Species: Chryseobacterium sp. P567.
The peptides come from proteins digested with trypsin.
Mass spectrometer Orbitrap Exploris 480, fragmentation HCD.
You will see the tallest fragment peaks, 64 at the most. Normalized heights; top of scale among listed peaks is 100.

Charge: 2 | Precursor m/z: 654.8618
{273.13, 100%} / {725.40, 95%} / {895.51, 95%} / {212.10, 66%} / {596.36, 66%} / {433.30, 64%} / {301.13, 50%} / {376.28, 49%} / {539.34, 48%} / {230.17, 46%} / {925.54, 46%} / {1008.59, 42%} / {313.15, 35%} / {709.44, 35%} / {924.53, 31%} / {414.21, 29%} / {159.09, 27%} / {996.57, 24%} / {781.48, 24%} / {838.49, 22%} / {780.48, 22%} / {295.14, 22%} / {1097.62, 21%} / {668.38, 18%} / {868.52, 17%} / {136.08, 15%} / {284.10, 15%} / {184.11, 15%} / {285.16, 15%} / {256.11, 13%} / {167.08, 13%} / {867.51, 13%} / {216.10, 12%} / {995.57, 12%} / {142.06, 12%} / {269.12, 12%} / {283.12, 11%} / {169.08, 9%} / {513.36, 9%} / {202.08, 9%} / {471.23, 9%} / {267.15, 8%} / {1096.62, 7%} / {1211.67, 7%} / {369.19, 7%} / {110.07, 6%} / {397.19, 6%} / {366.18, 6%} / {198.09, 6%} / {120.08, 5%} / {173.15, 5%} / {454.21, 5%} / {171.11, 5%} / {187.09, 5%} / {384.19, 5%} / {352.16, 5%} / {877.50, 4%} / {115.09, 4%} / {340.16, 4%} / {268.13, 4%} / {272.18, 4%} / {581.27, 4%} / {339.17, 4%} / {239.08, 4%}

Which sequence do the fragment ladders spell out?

Taking the precursor at m/z 654.8618 with its charge of 2+, we get a neutral mass of 1307.709 Da.

y ladder (C-terminus first), start = water + proton (19.018):
y1 376.28: +357.26 = K(+229.16)
y2 539.34: +163.06 = Y
y3 668.38: +129.04 = E
y4 725.40: +57.02 = G
y5 838.49: +113.09 = L/I
y6 895.51: +57.02 = G
y7 1008.59: +113.08 = L/I
How far from the last y ion to MH+? 300.13 = perhaps H + Y, or N + W (order unknown)

The b ladder begins at 1.007 (a proton) and is read from the N-terminus:
b2 301.13: +300.12 = perhaps H + Y, or N + W (order unknown)
b3 414.21: +113.08 = L/I
b4 471.23: +57.02 = G

The steps fix [gap 300.12]LGLGEYK[TMT6plex], where a mass stands for residues that they leave open. L stands for leucine or isoleucine, which have the same mass.

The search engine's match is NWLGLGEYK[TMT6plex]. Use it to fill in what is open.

The gap of 300.12 is NW, calculated 300.122.
The peptide's calculated mass is 1307.708 Da.

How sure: 0.99
Fragment annotation:
y1: 376.28
y2: 539.34
y3: 668.38
y4: 725.40
y5: 838.49
y6: 895.51
y7: 1008.59
b2: 301.13
b3: 414.21
b4: 471.23
y6-H2O: 877.50
b2-H2O: 283.12
b2-NH3: 284.10
b3-NH3: 397.19
b4-NH3: 454.21
a2: 273.13
internal LG: 171.11
immonium Y: 136.08
immonium W: 159.09
tag ion: 230.17